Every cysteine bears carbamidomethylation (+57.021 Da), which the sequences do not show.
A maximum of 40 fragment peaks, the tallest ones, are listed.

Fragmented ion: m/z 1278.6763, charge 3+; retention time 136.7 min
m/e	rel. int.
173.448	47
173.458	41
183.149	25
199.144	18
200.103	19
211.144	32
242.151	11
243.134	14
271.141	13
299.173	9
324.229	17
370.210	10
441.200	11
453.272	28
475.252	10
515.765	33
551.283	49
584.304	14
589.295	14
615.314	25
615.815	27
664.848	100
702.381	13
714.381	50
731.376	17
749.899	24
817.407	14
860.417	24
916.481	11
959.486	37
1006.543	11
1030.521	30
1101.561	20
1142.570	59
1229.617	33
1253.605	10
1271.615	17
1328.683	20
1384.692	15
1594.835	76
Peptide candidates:
1. VVEQQFEVAAQVVAAGLIPIIEPEVDINNVDKVQC 90%
Formula: C170H277N43O55S; Precursor error: +3.9 ppm; Share of listed intensity explained: 32%; Cleavages seen: 9 of 34; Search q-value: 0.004; Protein's organism: Fusobacterium nucleatum; Measured neutral mass: 3833.007 Da
Ions assigned: b2 (199.144), b5 (584.304), b6 (731.376), b7 (860.417), b8 (959.486), b9 (1030.521), b10 (1101.561), b11 (1229.617), b12 (1328.683), internal AAG (200.103), internal VAA (242.151), internal AAQ (271.141), internal AQV (299.173), internal LIP (324.229), internal VAAQ (370.210), internal PEVD (441.200), internal PIIE (453.272)

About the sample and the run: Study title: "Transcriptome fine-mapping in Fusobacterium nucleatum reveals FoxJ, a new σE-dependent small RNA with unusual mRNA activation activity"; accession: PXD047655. Sample species: Fusobacterium nucleatum subsp. nucleatum ATCC 23726. Experimental condition: strain: ATCC 23726; material: cells; genome: NZ_CP028109.1. Digestion of the proteins employed trypsin. Fragment spectra were generated by HCD and measured on Orbitrap Fusion.